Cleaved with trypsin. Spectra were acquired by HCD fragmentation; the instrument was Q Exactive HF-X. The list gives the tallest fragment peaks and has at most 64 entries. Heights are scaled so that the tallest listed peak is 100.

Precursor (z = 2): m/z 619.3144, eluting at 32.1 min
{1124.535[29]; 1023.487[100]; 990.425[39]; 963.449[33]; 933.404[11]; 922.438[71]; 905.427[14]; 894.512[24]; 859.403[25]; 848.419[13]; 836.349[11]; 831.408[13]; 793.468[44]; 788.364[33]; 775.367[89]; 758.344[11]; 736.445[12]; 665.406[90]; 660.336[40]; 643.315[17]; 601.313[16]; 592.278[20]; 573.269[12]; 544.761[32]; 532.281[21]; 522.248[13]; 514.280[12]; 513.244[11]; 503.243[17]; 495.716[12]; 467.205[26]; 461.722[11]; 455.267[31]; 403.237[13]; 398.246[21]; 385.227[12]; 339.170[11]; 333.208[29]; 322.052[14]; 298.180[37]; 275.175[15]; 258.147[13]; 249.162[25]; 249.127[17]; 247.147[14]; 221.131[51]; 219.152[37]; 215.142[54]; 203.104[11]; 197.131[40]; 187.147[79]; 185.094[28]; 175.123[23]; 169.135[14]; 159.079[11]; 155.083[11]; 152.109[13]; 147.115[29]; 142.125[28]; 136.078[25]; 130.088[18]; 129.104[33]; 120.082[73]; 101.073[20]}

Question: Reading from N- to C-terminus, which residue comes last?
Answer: K (lysine).

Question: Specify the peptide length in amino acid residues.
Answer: 10 residues.

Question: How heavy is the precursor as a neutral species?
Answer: That works out to 1236.614 Da: (m/z − 1.00728) × 2.

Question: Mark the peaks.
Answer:
147.12	y(1) +K
275.18	y(2) +Q
403.24	y(3) +Q
532.28	y(4) +E
660.34	y(5) +Q
775.37	y(6) +D
922.44	y(7) +F
461.72	y(7)++
1023.49	y(8) +T
1124.54	y(9) +T
215.14	b(2) +LT
963.45	b(8)
129.10	y(1)-H2O
130.09	y(1)-NH3
258.15	y(2)-NH3
643.32	y(5)-NH3
758.34	y(6)-NH3
503.24	y(8)-H2O++
197.13	b(2)-H2O
298.18	b(3)-H2O
187.15	a(2)
185.09	int. TT-H2O
203.10	int. TT
221.13	int. TF-CO
249.13	int. TF
101.07	Q immonium
120.08	F immonium

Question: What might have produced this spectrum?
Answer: {"LTTFDQEQQK": "very high"}
Further peaks fit a co-eluting peptide: SVRDDSQATTGAPLGPGPK (3+), giving y(4) 398.25, y(5) 455.27, b(5) 573.27, y(7) 665.41, y(8) 736.45, b(7) 788.36, y(9) 793.47, b(8) 859.40, y(10) 894.51